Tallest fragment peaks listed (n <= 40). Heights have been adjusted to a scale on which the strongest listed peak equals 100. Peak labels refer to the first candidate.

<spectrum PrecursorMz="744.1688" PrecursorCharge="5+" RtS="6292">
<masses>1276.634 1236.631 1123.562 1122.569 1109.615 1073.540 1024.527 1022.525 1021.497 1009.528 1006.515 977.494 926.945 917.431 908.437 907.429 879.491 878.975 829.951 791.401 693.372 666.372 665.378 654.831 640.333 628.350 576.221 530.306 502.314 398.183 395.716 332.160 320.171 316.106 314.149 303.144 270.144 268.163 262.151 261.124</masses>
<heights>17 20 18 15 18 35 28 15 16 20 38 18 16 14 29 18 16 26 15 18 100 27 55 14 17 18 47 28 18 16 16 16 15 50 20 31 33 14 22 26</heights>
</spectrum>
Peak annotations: 316.11: y2+ +HC(cam); 576.22: y4+ +PY; 320.17: b2+ +YR; 530.31: b4+ +PL; 693.37: b5+ +Y; 395.72: b6++ +P; 1024.53: b8+ +FS; 303.14: b2-NH3+; 1006.52: b8-H2O+; 502.31: a4+; 665.38: a5+; 270.14: ATP internal; 314.15: PFS-H2O internal; 332.16: PFS internal; 398.18: PYH internal
Hits:
1. YRPLYPFSLPYSDFPRPLPHATQGPAATPYHC(cam) (60%)

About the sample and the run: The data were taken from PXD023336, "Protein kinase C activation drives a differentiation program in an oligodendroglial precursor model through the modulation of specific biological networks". Sample source (organism): Homo sapiens. Experimental condition: strain: MO3.13 oligodendroglial cell line; material: cells; treatment: untreated control; medium: DMEM high glucose with 10% FBS. Digestion enzyme: trypsin. Instrument: Q Exactive; fragmentation: HCD.